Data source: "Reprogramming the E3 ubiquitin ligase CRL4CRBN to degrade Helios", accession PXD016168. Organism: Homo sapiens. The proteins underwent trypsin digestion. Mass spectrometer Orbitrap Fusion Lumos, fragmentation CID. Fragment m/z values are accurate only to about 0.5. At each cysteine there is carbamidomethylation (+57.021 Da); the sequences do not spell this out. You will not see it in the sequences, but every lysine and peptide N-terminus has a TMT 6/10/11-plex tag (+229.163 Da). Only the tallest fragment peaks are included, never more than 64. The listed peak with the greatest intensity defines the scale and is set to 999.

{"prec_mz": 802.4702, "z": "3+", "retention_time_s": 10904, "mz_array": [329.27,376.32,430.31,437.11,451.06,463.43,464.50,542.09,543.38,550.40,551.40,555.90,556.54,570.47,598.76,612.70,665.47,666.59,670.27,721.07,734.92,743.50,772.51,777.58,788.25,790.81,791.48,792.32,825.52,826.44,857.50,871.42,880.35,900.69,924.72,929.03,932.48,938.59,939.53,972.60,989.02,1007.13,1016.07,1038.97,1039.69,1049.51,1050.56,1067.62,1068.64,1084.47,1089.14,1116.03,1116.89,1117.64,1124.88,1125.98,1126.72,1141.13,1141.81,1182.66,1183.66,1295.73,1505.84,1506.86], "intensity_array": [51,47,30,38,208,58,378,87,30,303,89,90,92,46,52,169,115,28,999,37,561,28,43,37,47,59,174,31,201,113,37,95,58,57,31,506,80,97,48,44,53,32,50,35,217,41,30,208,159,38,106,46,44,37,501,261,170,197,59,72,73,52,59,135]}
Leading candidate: VTLKPILDEICDSSK
Confidence: 0.99
Backbone bonds with an ion: 13 of 14
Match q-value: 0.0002
From protein: Ras GTPase-activating protein 2 (RASA2, Q15283)
Residues whose order the peaks leave open: P5-I6
Fragment matches:
m/z 329.27: b(1)
m/z 376.32: y(1)
m/z 430.31: b(2)
m/z 451.06: b(4)^2+
m/z 463.43: y(2)
m/z 543.38: b(3)
m/z 550.40: y(3)
m/z 551.40: y(3) isotope
m/z 555.90: b(6)^2+
m/z 612.70: b(7)^2+
m/z 665.47: y(4)
m/z 666.59: y(4) isotope
m/z 670.27: b(8)^2+
m/z 734.92: b(9)^2+
m/z 791.48: b(10)^2+
m/z 825.52: y(5)
m/z 826.44: y(5) isotope
m/z 871.42: b(11)^2+
m/z 900.69: b(4)
m/z 929.03: b(12)^2+
m/z 938.59: y(6)
m/z 939.53: y(6) isotope
m/z 1067.62: y(7)
m/z 1068.64: y(7) isotope
m/z 1182.66: y(8)
m/z 1295.73: y(9)
m/z 1505.84: y(11)